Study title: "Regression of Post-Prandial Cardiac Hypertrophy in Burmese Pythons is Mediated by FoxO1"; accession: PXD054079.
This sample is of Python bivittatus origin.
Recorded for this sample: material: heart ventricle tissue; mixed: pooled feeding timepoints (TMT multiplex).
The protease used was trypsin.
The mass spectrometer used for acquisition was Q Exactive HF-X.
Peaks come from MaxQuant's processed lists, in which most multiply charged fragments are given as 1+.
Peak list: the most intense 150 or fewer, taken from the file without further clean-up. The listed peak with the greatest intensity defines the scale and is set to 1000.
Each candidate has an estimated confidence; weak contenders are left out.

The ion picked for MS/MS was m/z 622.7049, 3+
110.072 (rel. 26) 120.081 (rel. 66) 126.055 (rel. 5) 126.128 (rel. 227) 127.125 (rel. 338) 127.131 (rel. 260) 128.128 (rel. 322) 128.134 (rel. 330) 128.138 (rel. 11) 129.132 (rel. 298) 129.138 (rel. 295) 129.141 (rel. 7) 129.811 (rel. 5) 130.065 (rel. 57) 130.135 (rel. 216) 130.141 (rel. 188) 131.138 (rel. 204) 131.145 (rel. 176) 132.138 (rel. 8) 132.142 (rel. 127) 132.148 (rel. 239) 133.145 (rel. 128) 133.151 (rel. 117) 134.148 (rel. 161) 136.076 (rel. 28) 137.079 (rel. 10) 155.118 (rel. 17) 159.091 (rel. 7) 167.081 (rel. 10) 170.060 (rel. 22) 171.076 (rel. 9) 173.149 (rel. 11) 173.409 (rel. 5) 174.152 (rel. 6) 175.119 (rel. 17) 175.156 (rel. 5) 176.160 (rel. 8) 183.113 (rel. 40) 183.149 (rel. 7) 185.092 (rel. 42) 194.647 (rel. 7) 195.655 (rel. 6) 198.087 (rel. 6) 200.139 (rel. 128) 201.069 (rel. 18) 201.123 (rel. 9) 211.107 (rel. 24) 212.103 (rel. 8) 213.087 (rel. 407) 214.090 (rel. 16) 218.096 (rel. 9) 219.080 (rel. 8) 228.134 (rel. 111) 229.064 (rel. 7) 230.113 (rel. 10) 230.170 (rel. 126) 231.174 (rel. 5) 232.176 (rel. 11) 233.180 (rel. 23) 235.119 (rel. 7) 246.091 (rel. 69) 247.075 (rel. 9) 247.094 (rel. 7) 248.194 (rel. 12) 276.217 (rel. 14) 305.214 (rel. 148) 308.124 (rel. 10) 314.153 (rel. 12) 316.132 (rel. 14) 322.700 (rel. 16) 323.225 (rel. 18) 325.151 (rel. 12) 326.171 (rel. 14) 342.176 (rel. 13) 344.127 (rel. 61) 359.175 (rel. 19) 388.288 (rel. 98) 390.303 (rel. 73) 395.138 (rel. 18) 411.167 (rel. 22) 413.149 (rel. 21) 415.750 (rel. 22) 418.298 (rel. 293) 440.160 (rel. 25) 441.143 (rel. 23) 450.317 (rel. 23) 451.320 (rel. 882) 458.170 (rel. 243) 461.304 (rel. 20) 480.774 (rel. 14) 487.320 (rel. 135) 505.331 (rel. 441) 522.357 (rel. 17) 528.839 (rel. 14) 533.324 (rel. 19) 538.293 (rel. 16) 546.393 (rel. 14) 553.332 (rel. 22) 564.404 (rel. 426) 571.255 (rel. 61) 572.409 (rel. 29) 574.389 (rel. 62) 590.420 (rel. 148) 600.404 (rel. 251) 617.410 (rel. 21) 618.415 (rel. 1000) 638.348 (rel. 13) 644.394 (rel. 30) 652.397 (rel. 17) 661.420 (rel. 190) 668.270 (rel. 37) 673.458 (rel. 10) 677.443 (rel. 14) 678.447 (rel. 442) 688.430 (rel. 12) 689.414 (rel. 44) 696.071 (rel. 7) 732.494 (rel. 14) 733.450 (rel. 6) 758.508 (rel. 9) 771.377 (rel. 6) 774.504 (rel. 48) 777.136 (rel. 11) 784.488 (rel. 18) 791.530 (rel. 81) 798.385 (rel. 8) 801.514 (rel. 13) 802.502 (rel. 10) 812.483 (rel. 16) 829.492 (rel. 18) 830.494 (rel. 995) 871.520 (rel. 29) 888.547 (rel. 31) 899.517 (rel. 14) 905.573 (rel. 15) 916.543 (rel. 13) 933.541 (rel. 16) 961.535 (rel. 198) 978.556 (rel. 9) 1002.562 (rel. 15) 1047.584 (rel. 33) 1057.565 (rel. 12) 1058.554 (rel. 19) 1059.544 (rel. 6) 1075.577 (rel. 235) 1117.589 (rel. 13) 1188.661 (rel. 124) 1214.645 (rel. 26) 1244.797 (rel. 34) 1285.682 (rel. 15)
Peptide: (tmtpro)-ISLPDMNLNLK(tmtpro)
Certainty: 0.99
Chemical formula: C71[13C]14H146N16[15N]4O23S; Calculated mass: 1865.0942 Da; Bond coverage: 9 of 10; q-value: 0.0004; Protein's organism: Python bivittatus; Order not shown by the fragments: P4-D5
Matched peaks: [(126.13, "reporter"), (127.13, "reporter"), (127.13, "reporter"), (128.13, "reporter"), (128.13, "reporter"), (128.14, "reporter"), (129.13, "reporter"), (129.14, "reporter"), (129.14, "reporter"), (130.14, "reporter"), (130.14, "reporter"), (131.14, "reporter"), (131.15, "reporter"), (132.14, "reporter"), (132.14, "reporter"), (132.15, "reporter"), (133.15, "reporter"), (133.15, "reporter"), (134.15, "reporter"), (183.11, "internal-SL-H2O"), (185.09, "internal-PD-CO"), (200.14, "internal-NL-CO"), (201.12, "internal-SL"), (213.09, "internal-PD"), (214.09, "internal-PD M+1"), (218.10, "internal-MN-CO"), (219.08, "internal-DM-CO"), (228.13, "internal-NL"), (246.09, "internal-MN"), (247.08, "internal-DM"), (247.09, "internal-MN M+1"), (305.21, "tag ion"), (326.17, "internal-LPD"), (342.18, "internal-NLN"), (344.13, "internal-PDM"), (359.18, "internal-MNL"), (390.30, "a1"), (418.30, "b1"), (451.32, "y1"), (458.17, "internal-PDMN"), (487.32, "b2-H2O"), (505.33, "b2"), (546.39, "y2-H2O"), (564.40, "y2"), (571.26, "internal-PDMNL"), (590.42, "a3"), (600.40, "b3-H2O"), (618.42, "b3"), (661.42, "y3-NH3"), (678.45, "y3"), (774.50, "y4-NH3"), (791.53, "y4"), (802.50, "a5"), (812.48, "b5-H2O"), (830.49, "b5"), (888.55, "y5-NH3"), (905.57, "y5"), (933.54, "a6"), (961.54, "b6"), (1047.58, "a7"), (1057.57, "b7-H2O"), (1058.55, "b7-NH3"), (1075.58, "b7"), (1188.66, "b8"), (1285.68, "b9-NH3")]